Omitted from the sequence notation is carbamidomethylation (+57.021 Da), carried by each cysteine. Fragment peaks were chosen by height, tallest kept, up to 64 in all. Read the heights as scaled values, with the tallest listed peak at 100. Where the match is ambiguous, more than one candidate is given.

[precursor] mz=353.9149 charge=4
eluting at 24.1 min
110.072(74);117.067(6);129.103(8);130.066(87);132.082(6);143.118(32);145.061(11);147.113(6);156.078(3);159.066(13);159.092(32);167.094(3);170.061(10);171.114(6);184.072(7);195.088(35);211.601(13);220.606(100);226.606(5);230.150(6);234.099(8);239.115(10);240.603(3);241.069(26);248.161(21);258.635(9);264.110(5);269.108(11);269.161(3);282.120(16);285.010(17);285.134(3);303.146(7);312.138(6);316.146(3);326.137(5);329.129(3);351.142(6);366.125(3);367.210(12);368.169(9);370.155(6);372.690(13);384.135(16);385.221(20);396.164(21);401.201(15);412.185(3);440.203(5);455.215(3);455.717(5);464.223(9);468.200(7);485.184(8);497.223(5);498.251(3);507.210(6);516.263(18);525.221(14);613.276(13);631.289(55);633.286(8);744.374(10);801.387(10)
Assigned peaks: y1 at 147.11, y2 at 248.16, y3 at 385.22, y4 at 516.26, y4 2+ at 258.64, y5 at 631.29, y5 2+ at 316.15, y6 at 744.37, y6 2+ at 372.69, y7 at 801.39, y7 2+ at 401.20, b2 at 195.09, b3 at 282.12, b4 at 468.20, b5 at 525.22, y1-H2O at 129.10, y2-H2O at 230.15, y3-H2O at 367.21, y4-H2O at 498.25, y5-H2O at 613.28, y9-H2O 2+ at 464.22, b3-H2O at 264.11, b5-H2O at 507.21, b7-H2O 2+ at 326.14, a2 at 167.09, a4 at 440.20, a5 at 497.22, int. GS-CO at 117.07, int. GL-CO at 143.12, int. GS at 145.06, int. GL at 171.11, int. HT at 239.12, int. MH at 269.11, int. MHT at 370.16, int. DMH at 384.14, int. DMHT at 485.18, immonium H at 110.07, immonium W at 159.09
Interpretation: HGSWGSGLDMHTK
Posterior probability: 99%
PTMs: none | Share of listed intensity explained: 59% | Order not fixed by the main ion series: H1-G2

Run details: Species sampled: Homo sapiens. The sample was digested using trypsin. Peptide fragmentation: HCD.